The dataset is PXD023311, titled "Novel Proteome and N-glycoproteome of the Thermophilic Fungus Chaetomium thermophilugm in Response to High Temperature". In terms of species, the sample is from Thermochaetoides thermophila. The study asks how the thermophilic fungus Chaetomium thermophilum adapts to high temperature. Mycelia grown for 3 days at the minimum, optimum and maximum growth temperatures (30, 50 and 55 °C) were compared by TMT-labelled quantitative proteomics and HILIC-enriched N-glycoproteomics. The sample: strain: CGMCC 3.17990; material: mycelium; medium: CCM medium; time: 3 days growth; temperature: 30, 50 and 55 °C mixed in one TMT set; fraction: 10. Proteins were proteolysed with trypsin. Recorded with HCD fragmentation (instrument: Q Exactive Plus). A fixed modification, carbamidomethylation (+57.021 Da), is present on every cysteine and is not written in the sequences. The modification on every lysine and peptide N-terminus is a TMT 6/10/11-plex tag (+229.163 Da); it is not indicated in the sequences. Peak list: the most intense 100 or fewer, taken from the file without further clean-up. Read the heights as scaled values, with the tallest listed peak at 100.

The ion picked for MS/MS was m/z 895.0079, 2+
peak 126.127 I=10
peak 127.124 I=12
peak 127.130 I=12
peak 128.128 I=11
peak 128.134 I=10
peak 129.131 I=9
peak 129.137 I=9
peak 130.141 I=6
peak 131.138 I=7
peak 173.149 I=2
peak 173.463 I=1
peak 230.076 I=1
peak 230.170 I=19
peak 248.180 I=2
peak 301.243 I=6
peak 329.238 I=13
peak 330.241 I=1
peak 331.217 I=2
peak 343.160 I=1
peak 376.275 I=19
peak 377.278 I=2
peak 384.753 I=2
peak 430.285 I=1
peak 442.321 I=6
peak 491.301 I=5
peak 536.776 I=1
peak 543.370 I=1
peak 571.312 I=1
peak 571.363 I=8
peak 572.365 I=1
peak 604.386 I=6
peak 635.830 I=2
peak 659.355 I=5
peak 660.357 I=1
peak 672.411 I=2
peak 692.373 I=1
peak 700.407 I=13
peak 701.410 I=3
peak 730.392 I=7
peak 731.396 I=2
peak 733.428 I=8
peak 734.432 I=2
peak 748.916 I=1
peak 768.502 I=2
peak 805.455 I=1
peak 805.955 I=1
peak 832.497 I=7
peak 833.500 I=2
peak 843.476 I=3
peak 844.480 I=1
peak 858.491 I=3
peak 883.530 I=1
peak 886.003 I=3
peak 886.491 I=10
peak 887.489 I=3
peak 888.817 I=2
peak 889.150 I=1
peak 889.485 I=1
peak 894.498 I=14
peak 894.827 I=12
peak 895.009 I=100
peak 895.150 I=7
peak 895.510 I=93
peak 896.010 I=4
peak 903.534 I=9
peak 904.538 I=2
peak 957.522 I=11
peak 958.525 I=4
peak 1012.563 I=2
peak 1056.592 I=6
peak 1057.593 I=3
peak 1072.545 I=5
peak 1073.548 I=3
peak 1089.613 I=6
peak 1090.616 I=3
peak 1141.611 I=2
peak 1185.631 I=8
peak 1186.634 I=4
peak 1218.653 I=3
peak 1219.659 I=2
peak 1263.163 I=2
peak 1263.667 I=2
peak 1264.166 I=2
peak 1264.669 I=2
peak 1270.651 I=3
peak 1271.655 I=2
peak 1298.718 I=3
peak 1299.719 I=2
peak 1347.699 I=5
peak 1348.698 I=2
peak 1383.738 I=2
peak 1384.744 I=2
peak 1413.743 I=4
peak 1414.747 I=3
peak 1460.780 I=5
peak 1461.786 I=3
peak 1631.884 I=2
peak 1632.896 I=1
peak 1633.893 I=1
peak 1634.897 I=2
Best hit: VIEEWAVEIDK
Conf.: firm, 99%
Runners-up: none
PTMs: only the fixed ones | Error: -3.5 ppm | Bonds covered: 10 of 10 | Precursor neutral mass: 1788.001 Da | Order taken from the database: none
Fragment matches:
126.127,tag reporter
127.124,tag reporter
127.130,tag reporter
128.128,tag reporter
128.134,tag reporter
129.131,tag reporter
129.137,tag reporter
130.141,tag reporter
131.138,tag reporter
230.170,whole tag
301.243,a1
329.238,b1
330.241,b1 M+1
376.275,y1
377.278,y1 M+1
442.321,b2
491.301,y2
543.370,a3
571.363,b3
572.365,b3 M+1
604.386,y3
672.411,a4
700.407,b4
701.410,b4 M+1
733.428,y4
734.432,y4 M+1
832.497,y5
833.500,y5 M+1
858.491,a5
886.003,parent-H2O++
886.491,b5
887.489,b5 M+1
895.009,parent++
895.510,parent++ M+1
896.010,parent++ M+2
903.534,y6
904.538,y6 M+1
957.522,b6
958.525,b6 M+1
1056.592,b7
1057.593,b7 M+1
1089.613,y7
1090.616,y7 M+1
1185.631,b8
1186.634,b8 M+1
1218.653,y8
1219.659,y8 M+1
1298.718,b9
1299.719,b9 M+1
1347.699,y9
1348.698,y9 M+1
1413.743,b10
1414.747,b10 M+1
1460.780,y10
1461.786,y10 M+1